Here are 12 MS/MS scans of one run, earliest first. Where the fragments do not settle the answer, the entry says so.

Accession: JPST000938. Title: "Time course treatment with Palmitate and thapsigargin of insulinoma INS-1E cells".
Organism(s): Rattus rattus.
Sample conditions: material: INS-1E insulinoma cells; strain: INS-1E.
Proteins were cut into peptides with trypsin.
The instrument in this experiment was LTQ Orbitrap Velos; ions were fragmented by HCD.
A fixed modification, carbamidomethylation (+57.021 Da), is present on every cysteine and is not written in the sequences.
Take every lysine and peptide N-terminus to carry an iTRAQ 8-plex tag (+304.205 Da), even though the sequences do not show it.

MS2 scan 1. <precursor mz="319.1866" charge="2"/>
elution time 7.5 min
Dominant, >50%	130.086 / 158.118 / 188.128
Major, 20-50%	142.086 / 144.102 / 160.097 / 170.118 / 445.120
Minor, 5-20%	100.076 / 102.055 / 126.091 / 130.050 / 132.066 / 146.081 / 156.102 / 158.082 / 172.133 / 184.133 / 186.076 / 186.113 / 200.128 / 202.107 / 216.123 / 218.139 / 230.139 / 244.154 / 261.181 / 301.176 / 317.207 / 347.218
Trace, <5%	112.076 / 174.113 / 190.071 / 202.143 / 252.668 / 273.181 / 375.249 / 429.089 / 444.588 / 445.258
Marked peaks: no assignments
Proposed peptides: unknown
Observed mass: 636.359 Da

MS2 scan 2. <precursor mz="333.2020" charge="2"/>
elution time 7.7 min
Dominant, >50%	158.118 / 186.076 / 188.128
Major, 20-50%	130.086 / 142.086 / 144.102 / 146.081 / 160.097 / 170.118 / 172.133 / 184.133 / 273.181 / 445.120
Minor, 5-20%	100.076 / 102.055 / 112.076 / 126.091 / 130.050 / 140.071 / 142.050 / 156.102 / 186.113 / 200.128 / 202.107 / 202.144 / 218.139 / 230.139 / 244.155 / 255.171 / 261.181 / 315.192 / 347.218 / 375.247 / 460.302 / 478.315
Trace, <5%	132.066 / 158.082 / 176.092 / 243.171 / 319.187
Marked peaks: no assignments
Proposed peptides: none found
Observed mass: 664.389 Da

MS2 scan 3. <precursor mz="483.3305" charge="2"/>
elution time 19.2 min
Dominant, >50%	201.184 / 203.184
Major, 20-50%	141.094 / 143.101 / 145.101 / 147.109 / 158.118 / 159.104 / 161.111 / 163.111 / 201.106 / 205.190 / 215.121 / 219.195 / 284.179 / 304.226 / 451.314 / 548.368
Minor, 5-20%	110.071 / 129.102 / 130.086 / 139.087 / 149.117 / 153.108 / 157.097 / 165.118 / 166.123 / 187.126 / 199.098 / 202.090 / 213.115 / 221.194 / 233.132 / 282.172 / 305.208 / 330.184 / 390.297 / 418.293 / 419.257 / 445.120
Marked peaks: no assignments
Proposed peptides: unidentified
Observed mass: 964.646 Da

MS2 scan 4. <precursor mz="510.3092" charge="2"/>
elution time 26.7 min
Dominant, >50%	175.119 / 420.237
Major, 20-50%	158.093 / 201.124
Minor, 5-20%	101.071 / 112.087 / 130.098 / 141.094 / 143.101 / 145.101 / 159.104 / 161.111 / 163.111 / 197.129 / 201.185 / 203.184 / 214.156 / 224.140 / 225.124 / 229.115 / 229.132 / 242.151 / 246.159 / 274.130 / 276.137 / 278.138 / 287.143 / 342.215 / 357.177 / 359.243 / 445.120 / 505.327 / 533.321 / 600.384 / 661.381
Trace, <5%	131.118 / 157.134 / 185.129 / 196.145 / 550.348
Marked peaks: no assignments
Proposed peptides: unassigned
Observed mass: 1018.604 Da

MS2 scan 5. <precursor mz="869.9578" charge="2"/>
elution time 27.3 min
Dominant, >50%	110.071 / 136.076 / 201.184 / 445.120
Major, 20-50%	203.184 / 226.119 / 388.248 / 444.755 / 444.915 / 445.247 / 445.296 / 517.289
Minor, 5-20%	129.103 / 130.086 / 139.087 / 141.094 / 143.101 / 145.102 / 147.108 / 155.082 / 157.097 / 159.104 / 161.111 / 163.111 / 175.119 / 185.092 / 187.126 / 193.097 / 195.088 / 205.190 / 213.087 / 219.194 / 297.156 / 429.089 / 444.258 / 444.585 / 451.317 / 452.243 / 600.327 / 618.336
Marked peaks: no assignments
Proposed peptides: none found
Observed mass: 1737.901 Da

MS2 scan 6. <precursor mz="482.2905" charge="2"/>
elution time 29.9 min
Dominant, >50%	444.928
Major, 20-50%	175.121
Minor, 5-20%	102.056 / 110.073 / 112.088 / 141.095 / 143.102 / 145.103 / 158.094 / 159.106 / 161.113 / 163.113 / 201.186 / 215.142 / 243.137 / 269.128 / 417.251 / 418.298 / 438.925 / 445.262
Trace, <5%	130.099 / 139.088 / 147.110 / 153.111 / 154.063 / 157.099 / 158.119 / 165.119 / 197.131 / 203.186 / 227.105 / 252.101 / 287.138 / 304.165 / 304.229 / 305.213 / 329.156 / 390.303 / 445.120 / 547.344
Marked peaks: no assignments
Proposed peptides: unknown
Observed mass: 962.566 Da

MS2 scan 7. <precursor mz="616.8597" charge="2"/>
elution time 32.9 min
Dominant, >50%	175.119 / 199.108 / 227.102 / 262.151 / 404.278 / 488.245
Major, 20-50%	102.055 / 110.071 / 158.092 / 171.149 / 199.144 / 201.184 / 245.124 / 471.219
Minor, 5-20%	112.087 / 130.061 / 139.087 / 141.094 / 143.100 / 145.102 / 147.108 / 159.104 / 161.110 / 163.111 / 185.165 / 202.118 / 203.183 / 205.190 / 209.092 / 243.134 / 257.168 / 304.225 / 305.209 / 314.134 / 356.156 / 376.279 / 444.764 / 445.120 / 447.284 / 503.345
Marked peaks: 262.151: y(2); 175.119: y(1); 199.108: internal EP-CO; 488.245: y(4); 404.278: b(1); 227.102: internal EP; 158.092: y(1)-NH3; 471.219: y(4)-NH3; 245.124: y(2)-NH3; 102.055: imm E; 503.345: b(2); 209.092: internal EP-H2O; 314.134: internal PES; 112.087: imm R-NH3; 305.209: tag ion; 243.134: internal LE
Proposed peptides:
1) VVLEPESR (prob. 0.90)
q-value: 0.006
Observed mass: 1231.705 Da

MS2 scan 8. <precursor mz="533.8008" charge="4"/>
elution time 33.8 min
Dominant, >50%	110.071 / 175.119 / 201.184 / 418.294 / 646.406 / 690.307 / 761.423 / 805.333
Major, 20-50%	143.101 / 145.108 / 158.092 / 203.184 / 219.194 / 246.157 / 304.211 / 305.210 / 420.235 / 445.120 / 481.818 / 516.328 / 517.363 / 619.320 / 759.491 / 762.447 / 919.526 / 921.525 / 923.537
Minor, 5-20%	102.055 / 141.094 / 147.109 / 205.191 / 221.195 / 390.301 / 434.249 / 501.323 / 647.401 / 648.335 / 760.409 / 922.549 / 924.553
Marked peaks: no assignments
Proposed peptides: no confident match
Observed mass: 2131.174 Da

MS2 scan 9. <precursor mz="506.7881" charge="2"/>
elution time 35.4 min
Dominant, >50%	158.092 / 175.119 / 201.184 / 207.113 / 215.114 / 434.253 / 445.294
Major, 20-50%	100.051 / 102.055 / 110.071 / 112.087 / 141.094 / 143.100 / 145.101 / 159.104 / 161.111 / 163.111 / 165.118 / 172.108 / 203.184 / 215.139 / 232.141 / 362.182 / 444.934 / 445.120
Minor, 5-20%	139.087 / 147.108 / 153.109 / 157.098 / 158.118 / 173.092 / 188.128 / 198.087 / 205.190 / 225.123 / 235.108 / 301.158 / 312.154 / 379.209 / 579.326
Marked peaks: no assignments
Proposed peptides: none found
Observed mass: 1011.562 Da

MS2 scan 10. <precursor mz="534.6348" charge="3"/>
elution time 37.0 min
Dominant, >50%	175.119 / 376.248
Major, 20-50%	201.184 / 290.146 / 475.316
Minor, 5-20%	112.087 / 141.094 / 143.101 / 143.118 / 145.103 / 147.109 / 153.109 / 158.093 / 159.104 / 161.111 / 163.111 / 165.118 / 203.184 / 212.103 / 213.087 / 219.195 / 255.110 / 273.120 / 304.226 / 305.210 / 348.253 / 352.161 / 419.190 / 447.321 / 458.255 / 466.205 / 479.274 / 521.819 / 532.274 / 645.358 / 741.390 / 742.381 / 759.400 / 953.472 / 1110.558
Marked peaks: 175.119: y(1); 376.248: b(1); 290.146: y(2); 475.316: b(2); 158.093: y(1)-NH3; 112.087: imm R-NH3; 532.274: y(4); 759.400: y(6); 458.255: y(7)++; 273.120: y(2)-NH3; 742.381: y(6)-NH3; 645.358: y(5); 305.210: tag ion; 447.321: a(2); 213.087: internal PD; 741.390: y(6)-H2O; 419.190: y(3); 348.253: a(1); 479.274: b(6)++; 1110.558: y(9)-NH3
Proposed peptides:
1) AVPDRNLLEDR (prob. 0.99)
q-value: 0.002
Observed mass: 1600.883 Da

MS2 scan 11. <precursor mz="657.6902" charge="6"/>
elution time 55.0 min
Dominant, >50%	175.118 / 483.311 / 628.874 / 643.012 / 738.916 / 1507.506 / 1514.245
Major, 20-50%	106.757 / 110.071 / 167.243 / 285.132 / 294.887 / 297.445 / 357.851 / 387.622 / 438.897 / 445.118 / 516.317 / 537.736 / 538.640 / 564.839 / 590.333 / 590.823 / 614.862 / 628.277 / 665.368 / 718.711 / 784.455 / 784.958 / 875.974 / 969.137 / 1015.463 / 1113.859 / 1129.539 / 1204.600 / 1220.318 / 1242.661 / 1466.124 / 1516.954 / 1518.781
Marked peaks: no assignments
Proposed peptides: no reliable match
Observed mass: 3940.098 Da

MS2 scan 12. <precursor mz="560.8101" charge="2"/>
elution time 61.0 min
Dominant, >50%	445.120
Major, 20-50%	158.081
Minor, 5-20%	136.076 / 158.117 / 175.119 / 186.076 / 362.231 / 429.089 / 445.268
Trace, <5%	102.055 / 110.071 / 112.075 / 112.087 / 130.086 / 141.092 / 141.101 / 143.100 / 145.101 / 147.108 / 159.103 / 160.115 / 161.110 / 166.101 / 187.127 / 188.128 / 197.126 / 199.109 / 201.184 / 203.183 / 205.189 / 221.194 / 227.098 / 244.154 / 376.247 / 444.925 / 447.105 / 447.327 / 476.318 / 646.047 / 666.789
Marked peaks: no assignments
Proposed peptides: no reliable match
Observed mass: 1119.606 Da